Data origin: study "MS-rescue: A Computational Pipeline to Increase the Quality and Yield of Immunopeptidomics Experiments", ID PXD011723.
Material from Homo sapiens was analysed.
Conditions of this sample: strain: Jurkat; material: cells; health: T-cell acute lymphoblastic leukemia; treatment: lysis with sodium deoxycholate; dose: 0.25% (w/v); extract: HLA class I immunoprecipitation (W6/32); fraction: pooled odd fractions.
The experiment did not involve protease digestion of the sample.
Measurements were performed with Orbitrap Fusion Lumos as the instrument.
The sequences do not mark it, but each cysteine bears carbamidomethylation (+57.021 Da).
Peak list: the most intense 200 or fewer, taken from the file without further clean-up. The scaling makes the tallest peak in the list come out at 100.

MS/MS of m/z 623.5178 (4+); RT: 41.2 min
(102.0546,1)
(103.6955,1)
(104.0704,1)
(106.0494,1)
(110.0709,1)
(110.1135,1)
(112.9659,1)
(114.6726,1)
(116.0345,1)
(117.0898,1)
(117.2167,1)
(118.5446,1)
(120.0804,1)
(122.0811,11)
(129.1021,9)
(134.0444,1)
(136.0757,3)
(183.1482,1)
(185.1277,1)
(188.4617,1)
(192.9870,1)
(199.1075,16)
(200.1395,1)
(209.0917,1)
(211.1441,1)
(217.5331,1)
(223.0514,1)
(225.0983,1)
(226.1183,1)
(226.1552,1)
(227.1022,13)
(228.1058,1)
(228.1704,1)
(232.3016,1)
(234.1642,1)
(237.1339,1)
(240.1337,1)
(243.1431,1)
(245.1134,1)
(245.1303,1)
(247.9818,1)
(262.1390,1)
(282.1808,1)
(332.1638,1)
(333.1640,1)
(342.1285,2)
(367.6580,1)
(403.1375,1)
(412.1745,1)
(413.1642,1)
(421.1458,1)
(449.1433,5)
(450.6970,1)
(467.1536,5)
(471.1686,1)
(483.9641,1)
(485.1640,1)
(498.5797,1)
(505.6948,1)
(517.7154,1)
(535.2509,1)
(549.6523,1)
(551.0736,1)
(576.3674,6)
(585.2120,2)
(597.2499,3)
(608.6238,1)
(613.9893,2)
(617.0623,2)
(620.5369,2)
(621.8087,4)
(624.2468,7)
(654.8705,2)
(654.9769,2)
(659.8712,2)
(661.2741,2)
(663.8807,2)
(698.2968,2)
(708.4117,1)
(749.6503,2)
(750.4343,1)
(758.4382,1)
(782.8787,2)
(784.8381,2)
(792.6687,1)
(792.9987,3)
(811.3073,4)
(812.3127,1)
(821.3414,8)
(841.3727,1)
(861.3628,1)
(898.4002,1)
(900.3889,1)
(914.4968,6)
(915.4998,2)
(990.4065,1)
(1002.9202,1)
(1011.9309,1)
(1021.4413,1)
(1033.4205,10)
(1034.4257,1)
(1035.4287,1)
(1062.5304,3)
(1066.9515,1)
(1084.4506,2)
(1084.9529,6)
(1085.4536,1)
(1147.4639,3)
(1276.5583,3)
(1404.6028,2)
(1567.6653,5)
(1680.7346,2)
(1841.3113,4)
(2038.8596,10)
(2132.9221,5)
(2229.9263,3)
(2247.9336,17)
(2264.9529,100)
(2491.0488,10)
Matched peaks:
| m/z | ion |
|---|---|
| 102.0546 | E immonium |
| 110.0709 | H immonium |
| 116.0345 | y1-18 |
| 134.0444 | y1 |
| 136.0757 | Y immonium |
| 199.1075 | a2 |
| 209.0917 | b2-18 |
| 225.0983 | int SH |
| 227.1022 | b2 |
| 228.1058 | b2 isotope |
| 243.1431 | int KN |
| 245.1134 | y2-17 |
| 262.1390 | y2 |
| 342.1285 | int PED |
| 367.6580 | y6^2 |
| 471.1686 | int EPED |
| 535.2509 | int YEKN |
| 585.2120 | int PEDEN |
| 597.2499 | y5 |
| 698.2968 | int PEDENL |
| 811.3073 | b7 |
| 812.3127 | b7 isotope |
| 821.3414 | y7 |
| 1033.4205 | y9 |
| 1034.4257 | y9 isotope |
| 1035.4287 | y9 2nd isotope |
| 1084.4506 | y18^2 |
| 1147.4639 | y10 |
| 1404.6028 | y12 |
| 1567.6653 | y13 |
| 1680.7346 | y14 |
| 2038.8596 | y17 |
| 2229.9263 | b19 |
| 2247.9336 | y19-17 |
| 2264.9529 | y19 |
| 2491.0488 | prec |
Leading candidate: PEPEDENLYEKNPDSHGYDKD
Probability correct: 99%
Monoisotopic mass: 2490.0459 Da
Precursor error: -1.5 ppm
Cleavages seen: 13 of 20
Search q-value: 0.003
Protein's organism: Homo sapiens
Observed mass: 2490.042 Da
Stretches of unproven order: P1-E2, D5-N7, E10-K11, P13-D14, G17-D19